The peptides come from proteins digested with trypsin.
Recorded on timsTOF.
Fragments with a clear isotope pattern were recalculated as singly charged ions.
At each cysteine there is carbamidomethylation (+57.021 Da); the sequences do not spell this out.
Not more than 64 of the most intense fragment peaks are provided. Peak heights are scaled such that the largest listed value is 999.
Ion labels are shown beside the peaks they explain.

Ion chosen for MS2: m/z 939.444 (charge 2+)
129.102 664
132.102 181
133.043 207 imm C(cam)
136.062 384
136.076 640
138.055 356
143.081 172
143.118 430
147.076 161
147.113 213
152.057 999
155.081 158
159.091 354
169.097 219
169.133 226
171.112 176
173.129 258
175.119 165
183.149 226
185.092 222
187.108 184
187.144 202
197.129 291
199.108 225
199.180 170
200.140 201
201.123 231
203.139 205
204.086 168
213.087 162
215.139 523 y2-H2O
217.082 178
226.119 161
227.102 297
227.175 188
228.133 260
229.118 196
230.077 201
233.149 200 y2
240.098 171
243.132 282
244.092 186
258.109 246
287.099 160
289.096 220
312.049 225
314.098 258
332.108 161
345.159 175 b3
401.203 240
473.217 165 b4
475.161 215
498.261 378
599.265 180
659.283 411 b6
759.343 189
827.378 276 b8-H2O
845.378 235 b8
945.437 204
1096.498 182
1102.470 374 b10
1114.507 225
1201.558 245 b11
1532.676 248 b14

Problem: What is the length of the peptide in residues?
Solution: Number of residues: 17.

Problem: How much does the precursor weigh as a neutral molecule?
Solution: Subtract 1.00728 from the m/z and multiply the result by 2: 1876.873 Da.

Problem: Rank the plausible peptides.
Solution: LACQADSVEQVDDTILT [confident, 99%]

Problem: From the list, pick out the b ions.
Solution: b3, b4, b6, b8, b10, b11 and b14.